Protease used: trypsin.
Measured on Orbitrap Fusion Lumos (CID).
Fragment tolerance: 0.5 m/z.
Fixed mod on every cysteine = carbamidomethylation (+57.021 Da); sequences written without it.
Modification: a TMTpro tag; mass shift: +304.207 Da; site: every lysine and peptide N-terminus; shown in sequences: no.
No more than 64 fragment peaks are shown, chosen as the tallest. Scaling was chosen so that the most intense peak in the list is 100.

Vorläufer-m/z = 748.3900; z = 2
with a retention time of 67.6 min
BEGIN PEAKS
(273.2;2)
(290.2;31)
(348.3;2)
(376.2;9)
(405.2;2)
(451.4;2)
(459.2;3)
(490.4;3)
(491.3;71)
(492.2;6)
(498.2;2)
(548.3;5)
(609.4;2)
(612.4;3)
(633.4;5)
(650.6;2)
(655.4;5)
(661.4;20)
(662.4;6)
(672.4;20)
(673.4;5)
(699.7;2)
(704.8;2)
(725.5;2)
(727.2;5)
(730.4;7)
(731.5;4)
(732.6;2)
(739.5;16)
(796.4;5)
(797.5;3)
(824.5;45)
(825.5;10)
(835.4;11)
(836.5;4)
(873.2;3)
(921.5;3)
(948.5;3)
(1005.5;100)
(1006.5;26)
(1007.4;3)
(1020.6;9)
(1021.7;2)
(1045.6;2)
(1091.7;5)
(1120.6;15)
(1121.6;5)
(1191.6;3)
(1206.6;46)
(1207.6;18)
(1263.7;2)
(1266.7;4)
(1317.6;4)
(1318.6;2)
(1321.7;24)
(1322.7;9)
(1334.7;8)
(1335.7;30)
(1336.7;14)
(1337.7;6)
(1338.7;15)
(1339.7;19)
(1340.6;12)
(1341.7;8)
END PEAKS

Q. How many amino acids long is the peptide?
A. Number of residues: 11.

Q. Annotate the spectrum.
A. [(1005.5, "y9"), (491.3, "b2"), (1206.6, "b9"), (824.5, "b5"), (290.2, "y2"), (1006.5, "y9 13C"), (1321.7, "b10"), (672.4, "y6"), (661.4, "b4"), (1207.6, "b9 13C"), (739.5, "prec-H2O^2"), (1120.6, "y10"), (835.4, "y7"), (825.5, "b5 13C"), (1322.7, "b10 13C"), (1020.6, "b7"), (376.2, "b1"), (492.2, "b2 13C"), (662.4, "b4 13C"), (673.4, "y6 13C"), (1121.6, "y10 13C"), (655.4, "y6-NH3"), (548.3, "b3"), (1091.7, "b8"), (633.4, "a4"), (836.5, "y7 13C"), (459.2, "y4-NH3"), (948.5, "y8"), (921.5, "b6"), (348.3, "a1"), (405.2, "y3"), (273.2, "y2-NH3"), (1021.7, "b7 13C")]

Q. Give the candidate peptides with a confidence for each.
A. ADGLYPVADDR (secure)

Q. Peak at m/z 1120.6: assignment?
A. m/z 1120.6 = y10; the last 10 residues (DGLYPVADDR), charge 1+.

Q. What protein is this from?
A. Acidic mammalian chitinase (Chia, Q6RY07), residues 431 to 441; it is shared, with other genes numbering 2.

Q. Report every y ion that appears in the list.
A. y2, y3, y6, y7, y8, y9 and y10.